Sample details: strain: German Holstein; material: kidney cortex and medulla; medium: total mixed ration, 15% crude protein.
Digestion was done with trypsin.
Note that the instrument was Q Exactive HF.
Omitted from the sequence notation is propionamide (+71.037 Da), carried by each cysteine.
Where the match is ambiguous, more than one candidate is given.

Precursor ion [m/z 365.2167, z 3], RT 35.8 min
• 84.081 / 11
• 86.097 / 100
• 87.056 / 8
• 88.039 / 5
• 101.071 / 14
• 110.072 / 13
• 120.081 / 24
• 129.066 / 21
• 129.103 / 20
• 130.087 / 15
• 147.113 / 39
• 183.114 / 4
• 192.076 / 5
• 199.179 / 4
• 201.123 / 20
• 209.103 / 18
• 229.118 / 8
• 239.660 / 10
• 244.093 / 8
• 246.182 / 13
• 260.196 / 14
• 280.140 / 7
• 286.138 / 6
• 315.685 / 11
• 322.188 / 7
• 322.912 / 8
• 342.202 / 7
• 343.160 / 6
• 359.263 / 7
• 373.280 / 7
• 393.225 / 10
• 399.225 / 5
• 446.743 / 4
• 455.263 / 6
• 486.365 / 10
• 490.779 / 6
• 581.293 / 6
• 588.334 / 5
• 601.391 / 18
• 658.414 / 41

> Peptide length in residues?
The peptide is 10 residues long.

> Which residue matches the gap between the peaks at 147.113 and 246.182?
Observed 99.069, residue mass 99.068, matched to valine (V).

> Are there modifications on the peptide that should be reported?
None.

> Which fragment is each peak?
{"imm K-NH3": 84.081, "imm L/I": 86.097, "imm N": 87.056, "imm D": 88.039, "imm H": 110.072, "y1-H2O": 129.103, "y1-NH3": 130.087, "y1": 147.113, "int. DL-CO": 201.123, "int. AH": 209.103, "int. DL": 229.118, "y2": 246.182, "int. AHA": 280.140, "b3": 322.188, "int. LND": 343.160, "y3": 359.263, "b4": 393.225, "y8-NH3++": 446.743, "y8++": 455.263, "y9++": 490.779, "y5": 588.334}

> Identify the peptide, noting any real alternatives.
- LAHALNDLVK, 0.99
Probably mixed in: AGDLLLK (2+, m/z 365.23): b2 129.066, b3 244.093, y2 260.196, y3 373.280, y4 486.365, y5 601.391, y6 658.414